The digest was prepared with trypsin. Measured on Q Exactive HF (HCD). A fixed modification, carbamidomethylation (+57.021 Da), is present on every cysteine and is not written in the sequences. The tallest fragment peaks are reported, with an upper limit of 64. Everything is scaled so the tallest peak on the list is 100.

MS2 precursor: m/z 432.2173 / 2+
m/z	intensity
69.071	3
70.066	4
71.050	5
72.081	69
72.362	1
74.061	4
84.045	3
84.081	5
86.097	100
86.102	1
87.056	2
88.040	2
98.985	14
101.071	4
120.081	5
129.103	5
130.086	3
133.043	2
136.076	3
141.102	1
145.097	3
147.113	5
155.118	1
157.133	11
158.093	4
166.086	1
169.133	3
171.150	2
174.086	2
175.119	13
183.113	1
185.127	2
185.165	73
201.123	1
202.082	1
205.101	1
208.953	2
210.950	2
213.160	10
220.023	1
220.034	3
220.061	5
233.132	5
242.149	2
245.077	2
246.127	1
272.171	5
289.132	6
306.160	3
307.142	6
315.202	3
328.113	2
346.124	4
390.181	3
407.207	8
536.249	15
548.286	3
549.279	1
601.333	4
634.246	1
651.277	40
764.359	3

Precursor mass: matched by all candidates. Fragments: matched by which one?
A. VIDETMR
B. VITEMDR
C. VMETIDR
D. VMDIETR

Select A (VIDETMR).

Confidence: very strong, 99%
Peak annotations:
| m/z | ion |
|---|---|
| 72.08 | Imm-V |
| 74.06 | Imm-T |
| 84.05 | Imm-E-H2O |
| 86.10 | Imm-L/I |
| 88.04 | Imm-D |
| 158.09 | y(1)-NH3 |
| 175.12 | y(1) |
| 185.17 | a(2) |
| 213.16 | b(2) |
| 245.08 | DE internal |
| 289.13 | y(2)-NH3 |
| 306.16 | y(2) |
| 328.11 | DET-H2O internal |
| 346.12 | DET internal |
| 390.18 | y(3)-NH3 |
| 407.21 | y(3) |
| 536.25 | y(4) |
| 634.25 | y(5)-NH3 |
| 651.28 | y(5) |
| 764.36 | y(6) |